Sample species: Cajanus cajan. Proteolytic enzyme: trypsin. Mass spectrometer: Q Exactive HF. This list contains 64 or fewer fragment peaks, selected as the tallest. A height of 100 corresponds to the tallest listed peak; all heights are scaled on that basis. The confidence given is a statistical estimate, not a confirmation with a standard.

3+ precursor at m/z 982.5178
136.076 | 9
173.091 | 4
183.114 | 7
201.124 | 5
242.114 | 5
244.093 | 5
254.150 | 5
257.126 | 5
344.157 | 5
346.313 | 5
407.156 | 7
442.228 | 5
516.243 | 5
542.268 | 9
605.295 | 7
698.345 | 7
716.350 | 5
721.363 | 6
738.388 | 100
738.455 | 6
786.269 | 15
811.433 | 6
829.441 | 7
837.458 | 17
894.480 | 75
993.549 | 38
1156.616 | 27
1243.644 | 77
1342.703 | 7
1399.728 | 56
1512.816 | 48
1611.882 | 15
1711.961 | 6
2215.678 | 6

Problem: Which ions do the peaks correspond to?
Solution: 542.268 is y(4)+ | 738.388 is y(6)+ | 837.458 is y(7)+ | 894.480 is y(8)+ | 993.549 is y(9)+ | 1156.616 is y(10)+ | 1243.644 is y(11)+ | 1342.703 is y(12)+ | 1399.728 is y(13)+ | 1512.816 is y(14)+ | 1611.882 is y(15)+ | 201.124 is b(2)+ | 716.350 is b(8)+ | 829.441 is b(9)+ | 721.363 is y(6)-NH3+ | 183.114 is b(2)-H2O+ | 254.150 is b(3)-H2O+ | 442.228 is b(5)-H2O+ | 698.345 is b(8)-H2O+ | 811.433 is b(9)-H2O+ | 173.091 is internal AT | 244.093 is internal GGE | 257.126 is internal GQA | 344.157 is internal SGQA | 407.156 is internal YGGE | 136.076 is Y immonium

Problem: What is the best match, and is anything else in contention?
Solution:
- ISATSGQAIYGGEVVIGVSYVGVPVHTER - 0.99